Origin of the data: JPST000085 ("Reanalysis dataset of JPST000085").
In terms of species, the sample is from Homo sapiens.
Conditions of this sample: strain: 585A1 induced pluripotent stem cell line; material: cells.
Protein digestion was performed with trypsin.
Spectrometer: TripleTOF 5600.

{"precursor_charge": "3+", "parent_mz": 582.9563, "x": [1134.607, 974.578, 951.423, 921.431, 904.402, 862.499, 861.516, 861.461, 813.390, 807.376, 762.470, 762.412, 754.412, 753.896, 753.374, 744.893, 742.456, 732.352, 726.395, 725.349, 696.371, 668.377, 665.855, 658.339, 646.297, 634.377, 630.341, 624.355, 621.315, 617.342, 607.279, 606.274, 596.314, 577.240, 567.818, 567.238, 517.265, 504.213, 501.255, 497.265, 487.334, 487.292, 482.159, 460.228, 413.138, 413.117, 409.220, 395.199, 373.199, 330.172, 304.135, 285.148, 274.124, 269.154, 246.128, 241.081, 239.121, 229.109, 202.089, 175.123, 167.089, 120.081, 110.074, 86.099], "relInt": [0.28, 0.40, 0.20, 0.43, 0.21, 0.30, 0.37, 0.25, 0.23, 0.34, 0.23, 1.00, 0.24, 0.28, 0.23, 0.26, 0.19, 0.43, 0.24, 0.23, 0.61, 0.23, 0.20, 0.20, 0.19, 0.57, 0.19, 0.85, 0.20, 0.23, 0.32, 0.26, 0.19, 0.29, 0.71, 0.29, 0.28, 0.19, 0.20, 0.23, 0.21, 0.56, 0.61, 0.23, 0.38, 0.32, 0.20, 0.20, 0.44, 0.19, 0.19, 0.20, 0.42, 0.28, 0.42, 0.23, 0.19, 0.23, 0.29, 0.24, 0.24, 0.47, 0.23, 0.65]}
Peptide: [Gln->pyro-Glu]-QEDGSLC[Carbamidomethyl]LVQFPSRK
Confidence: near certain, 99%
Calculated mass: 1745.8407 Da; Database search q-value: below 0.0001; From protein: Signal recognition particle 19 kDa protein (SRP19, P09132); Location: 88-102
Fragment ions: 487.292: y4, 634.377: y5, 762.412: y6, 974.578: y8, 1134.607: y9, 567.818: y9^2, 624.355: y10^2, 696.371: y12^2, 753.896: y13^2, 241.081: b2, 413.138: b4, 617.342: y5-NH3, 373.199: y6-NH3^2, 744.893: y13-H2O^2, 482.159: b5-H2O, 246.128: int(LC[Carbamidomethyl]-CO), 274.124: int(LC[Carbamidomethyl]), 86.099: immonium L/I, 120.081: immonium F